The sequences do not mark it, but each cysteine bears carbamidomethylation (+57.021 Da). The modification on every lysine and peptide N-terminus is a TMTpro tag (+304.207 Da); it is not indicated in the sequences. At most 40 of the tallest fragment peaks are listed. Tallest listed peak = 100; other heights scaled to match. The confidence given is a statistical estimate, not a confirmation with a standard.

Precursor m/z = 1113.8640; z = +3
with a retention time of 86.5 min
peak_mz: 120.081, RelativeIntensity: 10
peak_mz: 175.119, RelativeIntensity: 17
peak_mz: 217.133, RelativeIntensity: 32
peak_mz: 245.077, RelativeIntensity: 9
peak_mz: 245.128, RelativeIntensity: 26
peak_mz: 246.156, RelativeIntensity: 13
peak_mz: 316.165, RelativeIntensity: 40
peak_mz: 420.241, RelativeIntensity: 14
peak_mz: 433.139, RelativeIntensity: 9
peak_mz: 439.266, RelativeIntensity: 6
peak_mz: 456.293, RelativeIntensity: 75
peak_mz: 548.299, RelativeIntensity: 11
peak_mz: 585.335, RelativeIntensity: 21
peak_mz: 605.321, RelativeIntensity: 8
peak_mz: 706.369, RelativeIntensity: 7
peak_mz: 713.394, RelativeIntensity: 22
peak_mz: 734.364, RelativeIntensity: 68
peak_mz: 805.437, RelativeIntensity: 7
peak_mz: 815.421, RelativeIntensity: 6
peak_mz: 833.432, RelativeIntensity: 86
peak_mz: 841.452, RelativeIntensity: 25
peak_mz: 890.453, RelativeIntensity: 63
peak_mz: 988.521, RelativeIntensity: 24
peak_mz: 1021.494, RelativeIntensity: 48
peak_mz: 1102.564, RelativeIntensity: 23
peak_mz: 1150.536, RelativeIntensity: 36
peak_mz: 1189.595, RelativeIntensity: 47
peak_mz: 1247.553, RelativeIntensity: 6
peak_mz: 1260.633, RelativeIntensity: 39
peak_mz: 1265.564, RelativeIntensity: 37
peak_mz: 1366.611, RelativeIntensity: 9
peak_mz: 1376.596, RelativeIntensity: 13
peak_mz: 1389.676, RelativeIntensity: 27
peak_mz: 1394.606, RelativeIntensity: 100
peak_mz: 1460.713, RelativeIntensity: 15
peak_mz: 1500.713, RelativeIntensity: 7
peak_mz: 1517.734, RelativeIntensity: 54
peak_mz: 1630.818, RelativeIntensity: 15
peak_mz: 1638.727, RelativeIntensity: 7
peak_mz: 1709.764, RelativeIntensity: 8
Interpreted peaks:
  175.119 y1
  246.156 y2
  456.293 y4
  585.335 y5
  713.394 y6
  841.452 y7
  988.521 y8
  1102.564 y9
  1189.595 y10
  1260.633 y11
  1389.676 y12
  1460.713 y13
  1517.734 y14
  1630.818 y15
  420.241 b1
  548.299 b2
  605.321 b3
  734.364 b4
  833.432 b5
  890.453 b6
  1021.494 b7
  1150.536 b8
  1265.564 b9
  1394.606 b10
  1638.727 b12
  1709.764 b13
  439.266 y4-NH3
  1500.713 y14-NH3
  815.421 b5-H2O
  1247.553 b9-H2O
  1376.596 b10-H2O
  706.369 a4
  805.437 a5
  1366.611 a10
  217.133 internal-PF-CO
  245.077 internal-ED
  245.128 internal-PF
  316.165 internal-PFA
  433.139 internal-GMED
  120.081 immonium F
Peptide call: DQGEVGMEDEPFALGAEASNFQQEPIAR [confident]
Monoisotopic mass: 3338.5686 Da | Precursor error: +0.5 ppm | Backbone bonds with an ion: 25 of 27 | Protein match: Synaptopodin (Synpo, Q9Z327) | Protein's organism: Rattus norvegicus | Precursor neutral mass: 3338.570 Da

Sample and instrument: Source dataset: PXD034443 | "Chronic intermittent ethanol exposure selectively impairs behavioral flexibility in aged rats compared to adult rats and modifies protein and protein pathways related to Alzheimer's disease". The specimen is from Rattus norvegicus. The sample: material: hippocampus; time: aged (70 weeks old at start); tmt mix: ethanol gavage and water gavage rats; fraction: 5. The proteins were cleaved with trypsin. Spectra from Q Exactive HF.